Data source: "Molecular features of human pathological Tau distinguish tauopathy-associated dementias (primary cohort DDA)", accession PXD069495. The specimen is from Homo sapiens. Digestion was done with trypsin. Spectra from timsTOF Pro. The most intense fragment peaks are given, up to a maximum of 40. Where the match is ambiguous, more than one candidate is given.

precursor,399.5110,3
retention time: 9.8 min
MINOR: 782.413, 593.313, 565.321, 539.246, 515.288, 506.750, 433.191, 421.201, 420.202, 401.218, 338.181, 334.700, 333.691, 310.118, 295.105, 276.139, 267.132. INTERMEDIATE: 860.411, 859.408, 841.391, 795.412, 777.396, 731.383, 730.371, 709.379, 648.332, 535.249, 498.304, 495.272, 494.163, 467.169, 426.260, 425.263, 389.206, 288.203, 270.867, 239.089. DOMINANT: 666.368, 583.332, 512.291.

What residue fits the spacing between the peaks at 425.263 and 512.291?
Difference 87.028, in line with serine (S) (residue mass 87.032).

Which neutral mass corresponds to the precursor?
Computed: 1195.511 Da. Method: (m/z − 1.00728) × 3.

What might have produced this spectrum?
C[+71.0371]YEM[+15.9949]ASHLR 0.99

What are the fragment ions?
583.332 y5; 512.291 y4; 666.368 y6-64; 795.412 y7-64; 730.371 y6; 425.263 y3; 288.203 y2; 841.391 y7-18; 859.408 y7; 495.272 y4-17; 565.321 y5-18; 421.201 y7-18(2+); 310.118 a2; 338.181 internal SHL

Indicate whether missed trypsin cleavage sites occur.
No missed cleavages.

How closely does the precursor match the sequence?
Calculation gives m/z 399.5111, hence an error of -0.2 ppm.

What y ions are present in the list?
y2, y3, y4, y5, y6 and y7.